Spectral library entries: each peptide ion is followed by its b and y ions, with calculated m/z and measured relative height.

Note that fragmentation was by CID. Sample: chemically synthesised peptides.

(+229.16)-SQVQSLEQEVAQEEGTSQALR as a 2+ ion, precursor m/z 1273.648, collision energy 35
445.261	25	b2
487.299	8	y4
544.329	25	b3
574.331	17	y5
672.388	50	b4
732.400	67	y7
759.420	33	b5
773.379	8	y14^2
861.442	67	y8
872.504	33	b6
990.485	50	y9
1001.547	58	b7
1001.987	17	y18^2
1115.551	8	y20^2
1118.544	25	y10
1129.605	25	b8
1189.581	100	y11
1258.648	42	b9
1288.649	33	y12
1357.716	67	b10
1417.692	25	y13
1428.753	42	b11
1545.750	58	y14
1556.812	25	b12
1674.793	42	y15
1685.854	25	b13
1787.877	17	y16
1814.897	33	b14
1874.909	33	y17

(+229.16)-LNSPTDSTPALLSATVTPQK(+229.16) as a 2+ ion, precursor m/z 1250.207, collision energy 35
376.276	9	y1
457.297	7	b2
504.334	3	y2
544.329	10	b3
601.387	78	y3
702.435	43	y4
742.430	3	b5
801.503	6	y5
857.457	100	b6
902.551	19	y6
944.489	12	b7
973.588	11	y7
1022.062	1	y18^2
1045.536	37	b8
1060.620	25	y8
1142.589	3	b9
1173.704	20	y9
1213.626	11	b10
1286.788	5	y10
1326.710	16	b11
1357.825	2	y11
1439.794	20	b12
1454.878	40	y12
1526.826	5	b13
1555.926	7	y13
1597.864	9	b14
1642.958	48	y14
1698.911	8	b15
1757.985	2	y15
1797.980	12	b16
1899.027	26	b17
1956.085	10	y17

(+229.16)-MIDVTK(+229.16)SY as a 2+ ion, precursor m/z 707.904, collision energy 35
361.211	28	b1
474.295	16	b2
573.852	50	b6^2
589.322	100	b3
617.367	93	b7^2
626.371	60	y3
688.390	14	b4
727.419	21	y4
789.438	8	b5
826.487	83	y5
941.514	37	y6
1054.598	33	y7

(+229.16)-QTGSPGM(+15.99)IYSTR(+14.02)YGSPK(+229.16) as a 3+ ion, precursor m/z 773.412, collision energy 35
237.168	2	y2^2
358.229	47	b1
376.276	13	y1
459.276	20	b2
473.328	63	y2
475.785	12	y6^2
516.298	16	b3
526.309	12	y7^2
560.361	14	y3
569.825	11	y8^2
603.330	51	b4
617.382	53	y4
651.356	14	y9^2
700.383	14	b5
707.898	16	y10^2
757.404	25	b6
780.445	51	y5
781.416	18	y11^2
809.927	3	y12^2
851.427	4	b13^2
858.453	28	y13^2
879.938	5	b14^2
901.969	8	y14^2
904.440	16	b7
923.454	20	b15^2
930.480	38	y15^2
950.562	24	y6
971.980	10	b16^2
981.004	100	y16^2
1017.524	18	b8
1051.610	57	y7
1138.642	4	y8
1180.587	11	b9
1267.619	3	b10
1301.705	3	y9
1368.667	4	b11

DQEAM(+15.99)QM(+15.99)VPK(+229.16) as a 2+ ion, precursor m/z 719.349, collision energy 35
373.135	1	b3
376.276	6	y1
444.173	2	b4
473.328	100	y2
497.767	5	y6^2
533.285	3	y7^2
572.397	13	y3
591.208	4	b5
597.807	6	y8^2
661.836	3	y9^2
847.491	7	y5
866.302	7	b7
965.370	48	b8
994.526	5	y6
1062.423	2	b9
1065.563	3	y7

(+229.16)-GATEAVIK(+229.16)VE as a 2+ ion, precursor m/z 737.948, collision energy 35
287.192	2	b1
358.229	3	b2
459.276	3	b3
559.337	4	y8^2
588.319	12	b4
604.387	10	y3
614.887	71	b8^2
659.356	15	b5
664.421	100	b9^2
717.471	27	y4
758.425	13	b6
816.539	5	y5
871.509	10	b7
887.576	8	y6
1016.619	4	y7
1117.667	5	y8
1188.704	2	y9

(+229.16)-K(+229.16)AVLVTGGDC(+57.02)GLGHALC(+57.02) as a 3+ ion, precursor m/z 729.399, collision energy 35
292.133	1	y2
294.218	2	b1^2
329.736	3	b2^2
363.170	1	y3
379.270	9	b3^2
435.812	17	b4^2
444.197	2	y8^2
485.347	18	b5^2
500.229	3	y4
501.710	3	y9^2
530.221	1	y10^2
535.871	13	b6^2
557.250	5	y5
558.732	3	y11^2
564.381	4	b7^2
587.428	5	b1
592.892	10	b8^2
609.255	69	y12^2
650.405	29	b9^2
658.465	9	b2
670.334	100	y6
715.332	6	y14^2
757.534	2	b3
758.932	11	b11^2
764.866	2	y15^2
800.385	1	y16^2
815.474	13	b12^2
843.984	33	b13^2
870.618	9	b4
887.386	9	y8
912.514	9	b14^2
948.032	6	b15^2
969.686	5	b5
1002.413	4	y9
1004.574	9	b16^2
1059.435	2	y10
1070.734	2	b6
1116.456	3	y11
1217.504	3	y12
1299.804	2	b9

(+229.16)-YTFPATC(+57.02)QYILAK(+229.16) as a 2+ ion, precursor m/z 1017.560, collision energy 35
376.276	21	y1
393.234	20	b1
447.313	18	y2
494.281	30	b2
560.397	27	y3
613.344	20	y8^2
641.350	54	b3
673.481	15	y4
697.389	4	y10^2
738.402	5	b4
770.923	4	y11^2
809.440	13	b5
836.544	17	y5
910.487	11	b6
964.603	10	y6
1070.518	6	b7
1124.634	16	y7
1198.576	10	b8
1225.681	15	y8
1296.718	8	y9
1361.640	15	b9
1393.771	100	y10
1474.724	17	b10
1540.839	17	y11
1587.808	15	b11
1641.887	17	y12
1658.845	13	b12

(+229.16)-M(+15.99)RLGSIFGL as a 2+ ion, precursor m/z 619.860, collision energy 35
189.123	7	y2
336.192	41	y3
352.210	5	b4^2
377.206	7	b1
395.726	15	b5^2
449.276	5	y4
452.268	37	b6^2
525.802	100	b7^2
533.307	12	b2
536.308	2	y5
554.313	90	b8^2
593.329	2	y6
646.391	5	b3
703.412	5	b4
706.413	15	y7
790.444	5	b5
862.515	24	y8
903.528	32	b6
1050.597	10	b7
1107.618	2	b8

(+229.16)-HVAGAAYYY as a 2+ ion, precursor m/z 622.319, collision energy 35
297.682	2	b4^2
333.200	11	b5^2
345.145	34	y2
367.229	1	b1
368.719	47	b6^2
450.250	100	b7^2
466.298	4	b2
508.208	8	y3
531.782	82	b8^2
537.335	6	b3
579.245	4	y4
594.356	4	b4
665.393	11	b5
707.304	2	y6
736.430	34	b6
778.341	2	y7
899.494	84	b7
1062.557	3	b8

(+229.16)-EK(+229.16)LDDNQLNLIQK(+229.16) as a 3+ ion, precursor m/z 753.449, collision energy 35
359.213	8	b1
376.276	25	y1
415.281	4	b3^2
472.794	62	b4^2
504.334	43	y2
530.308	79	b5^2
587.329	17	b6^2
600.369	2	y8^2
617.418	55	y3
651.359	70	b7^2
657.883	4	y9^2
707.901	64	b8^2
715.396	8	y10^2
716.471	4	b2
730.502	30	y4
764.922	100	b9^2
821.464	92	b10^2
829.555	2	b3
844.545	38	y5
878.006	30	b11^2
942.036	11	b12^2
944.582	6	b4
950.567	8	y12^2
957.629	11	y6
1059.609	6	b5
1085.688	2	y7
1173.652	2	b6
1199.731	15	y8
1314.758	8	y9

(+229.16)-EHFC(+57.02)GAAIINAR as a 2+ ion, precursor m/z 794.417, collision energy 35
246.156	2	y2
329.206	5	y6^2
359.213	70	b1
360.199	20	y3
364.724	3	y7^2
393.235	3	y8^2
466.218	20	b6^2
473.283	23	y4
496.272	27	b2
501.737	54	b7^2
546.785	11	y10^2
558.279	17	b8^2
586.367	9	y5
615.314	44	y11^2
643.340	22	b3
657.404	20	y6
671.842	8	b10^2
707.361	17	b11^2
728.441	19	y7
803.371	9	b4
860.392	7	b5
931.429	18	b6
945.493	49	y9
1002.466	20	b7
1092.562	50	y10
1115.551	25	b8
1228.635	14	b9
1229.621	100	y11
1342.677	9	b10
1413.715	12	b11

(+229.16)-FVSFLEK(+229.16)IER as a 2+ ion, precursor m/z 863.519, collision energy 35
304.162	2	y2
377.239	42	b1
417.246	2	y3
476.307	48	b2
508.819	4	y6^2
563.339	19	b3
625.869	8	y8^2
655.400	12	b7^2
675.403	21	y9^2
710.407	19	b4
711.942	27	b8^2
774.503	85	y4
776.463	100	b9^2
823.492	23	b5
903.546	25	y5
952.534	60	b6
1016.630	27	y6
1163.699	31	y7
1250.731	92	y8
1309.792	19	b7
1349.799	85	y9
1422.876	15	b8
1551.919	90	b9

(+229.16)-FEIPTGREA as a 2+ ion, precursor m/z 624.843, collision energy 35
315.664	2	y6^2
372.206	1	y7^2
375.199	2	y3
377.239	15	b1
432.220	4	y4
436.727	6	y8^2
506.281	100	b2
515.798	37	b7^2
533.268	4	y5
580.319	52	b8^2
619.365	20	b3
630.321	22	y6
716.418	2	b4
743.405	45	y7
817.466	13	b5
872.447	20	y8
874.487	8	b6